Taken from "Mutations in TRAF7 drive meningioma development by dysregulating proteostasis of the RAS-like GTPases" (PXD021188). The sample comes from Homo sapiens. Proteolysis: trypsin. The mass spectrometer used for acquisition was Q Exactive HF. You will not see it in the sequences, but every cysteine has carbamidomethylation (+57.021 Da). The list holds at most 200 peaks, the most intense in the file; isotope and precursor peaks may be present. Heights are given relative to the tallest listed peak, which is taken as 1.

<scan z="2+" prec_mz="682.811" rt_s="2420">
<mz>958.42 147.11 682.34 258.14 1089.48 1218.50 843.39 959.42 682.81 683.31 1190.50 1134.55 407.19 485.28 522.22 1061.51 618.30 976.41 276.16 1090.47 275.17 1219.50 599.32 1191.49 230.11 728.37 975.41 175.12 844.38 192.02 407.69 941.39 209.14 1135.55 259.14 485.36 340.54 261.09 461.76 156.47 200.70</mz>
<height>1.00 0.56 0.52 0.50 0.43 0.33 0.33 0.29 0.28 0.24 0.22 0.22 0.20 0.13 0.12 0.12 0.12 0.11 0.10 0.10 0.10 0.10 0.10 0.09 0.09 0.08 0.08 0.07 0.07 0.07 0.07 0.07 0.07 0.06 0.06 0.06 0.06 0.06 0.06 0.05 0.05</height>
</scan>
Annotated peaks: 147.11: y(1)+ +K, 276.16: y(2)+ +E, 407.19: y(3)+ +M, 522.22: y(4)+ +D, 485.28: b(4)+, 599.32: b(5)+ +N, 728.37: b(6)+ +E, 843.39: b(7)+ +D, 958.42: b(8)+ +D, 1089.48: b(9)+ +M, 1218.50: b(10)+ +E, 258.14: y(2)-H2O+, 975.41: y(8)-H2O+, 976.41: y(8)-NH3+, 1190.50: y(10)-H2O+, 1191.49: y(10)-NH3+, 941.39: b(8)-NH3+, 682.81: prec++, 261.09: int ME, 259.14: y(2)-H2O+ isotope, 683.31: prec++ isotope, 959.42: b(8)+ isotope, 1090.47: b(9)+ isotope, 1219.50: b(10)+ isotope
Likeliest peptide: RNTLNEDDMEK
Probability: 99%
Intensity explained: 75%
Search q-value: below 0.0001
Observed mass: 1363.607 Da